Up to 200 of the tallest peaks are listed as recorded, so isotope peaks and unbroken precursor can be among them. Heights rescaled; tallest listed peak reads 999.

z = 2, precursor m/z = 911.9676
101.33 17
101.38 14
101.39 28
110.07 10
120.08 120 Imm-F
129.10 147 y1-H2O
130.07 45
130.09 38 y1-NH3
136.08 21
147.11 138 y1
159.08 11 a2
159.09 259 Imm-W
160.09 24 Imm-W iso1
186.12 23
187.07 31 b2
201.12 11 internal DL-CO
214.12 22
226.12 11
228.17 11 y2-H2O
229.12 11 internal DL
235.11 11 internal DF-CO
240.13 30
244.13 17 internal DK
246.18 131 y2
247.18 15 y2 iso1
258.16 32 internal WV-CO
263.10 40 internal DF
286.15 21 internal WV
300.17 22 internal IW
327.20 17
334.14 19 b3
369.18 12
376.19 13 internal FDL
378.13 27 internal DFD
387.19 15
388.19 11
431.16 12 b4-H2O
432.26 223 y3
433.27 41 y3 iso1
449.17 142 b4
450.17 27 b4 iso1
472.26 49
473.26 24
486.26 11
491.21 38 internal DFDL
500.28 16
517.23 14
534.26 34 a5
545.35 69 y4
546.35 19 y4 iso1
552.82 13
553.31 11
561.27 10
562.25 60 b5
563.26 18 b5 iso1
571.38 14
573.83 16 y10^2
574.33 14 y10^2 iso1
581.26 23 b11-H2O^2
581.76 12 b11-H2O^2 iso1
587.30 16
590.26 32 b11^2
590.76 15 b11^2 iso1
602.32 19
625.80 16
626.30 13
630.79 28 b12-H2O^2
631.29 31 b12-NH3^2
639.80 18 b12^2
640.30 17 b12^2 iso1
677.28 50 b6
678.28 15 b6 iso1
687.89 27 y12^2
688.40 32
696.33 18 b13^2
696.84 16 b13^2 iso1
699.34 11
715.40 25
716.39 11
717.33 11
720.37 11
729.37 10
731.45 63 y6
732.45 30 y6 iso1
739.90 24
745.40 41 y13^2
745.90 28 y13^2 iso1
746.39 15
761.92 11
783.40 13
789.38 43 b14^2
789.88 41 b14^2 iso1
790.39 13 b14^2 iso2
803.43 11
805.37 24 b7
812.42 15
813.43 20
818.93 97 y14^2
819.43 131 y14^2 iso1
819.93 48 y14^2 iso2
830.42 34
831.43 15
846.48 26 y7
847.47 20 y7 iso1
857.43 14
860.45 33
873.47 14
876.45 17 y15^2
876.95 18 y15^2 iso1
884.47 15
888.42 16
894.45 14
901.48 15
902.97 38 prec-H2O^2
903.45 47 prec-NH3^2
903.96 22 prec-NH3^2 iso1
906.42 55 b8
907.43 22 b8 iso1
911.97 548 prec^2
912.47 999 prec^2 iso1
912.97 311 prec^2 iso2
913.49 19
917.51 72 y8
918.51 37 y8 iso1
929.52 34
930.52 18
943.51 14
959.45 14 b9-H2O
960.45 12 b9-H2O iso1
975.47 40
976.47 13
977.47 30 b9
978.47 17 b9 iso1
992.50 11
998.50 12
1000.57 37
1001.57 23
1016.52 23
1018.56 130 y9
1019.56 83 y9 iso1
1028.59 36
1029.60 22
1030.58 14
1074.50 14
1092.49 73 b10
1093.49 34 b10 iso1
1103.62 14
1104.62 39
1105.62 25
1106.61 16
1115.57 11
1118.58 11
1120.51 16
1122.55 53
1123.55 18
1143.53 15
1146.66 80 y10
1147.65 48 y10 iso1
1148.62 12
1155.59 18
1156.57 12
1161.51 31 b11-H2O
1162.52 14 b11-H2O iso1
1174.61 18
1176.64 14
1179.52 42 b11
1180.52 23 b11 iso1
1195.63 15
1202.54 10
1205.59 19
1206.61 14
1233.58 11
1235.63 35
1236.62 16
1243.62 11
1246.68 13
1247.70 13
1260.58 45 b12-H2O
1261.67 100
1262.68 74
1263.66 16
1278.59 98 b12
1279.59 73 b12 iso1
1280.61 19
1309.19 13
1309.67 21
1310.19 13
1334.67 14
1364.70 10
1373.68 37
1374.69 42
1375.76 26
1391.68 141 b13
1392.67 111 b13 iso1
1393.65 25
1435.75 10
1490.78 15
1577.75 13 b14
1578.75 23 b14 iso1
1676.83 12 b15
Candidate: ADFDLDKTADSVIWVK
Match probability: 0.99
Also possible: none
Modified residues: none
Elemental formula: C83H127N19O27
Precursor error: +3.2 ppm
Explained intensity: 74%
Source protein: Nucleotidyl transferase (Celly_1397, F0RHW0)
Protein positions: 118-133
Observed mass: 1821.921 Da

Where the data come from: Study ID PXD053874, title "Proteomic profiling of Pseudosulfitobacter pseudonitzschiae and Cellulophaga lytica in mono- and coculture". Species listed for the study: Cellulophaga lytica and Pseudosulfitobacter pseudonitzschiae. The sample: material: cells from agar colonies; medium: RMAR agar (1.2% agar). The proteins were cleaved with trypsin. The instrument in this experiment was Orbitrap Exploris 480; ions were fragmented by HCD.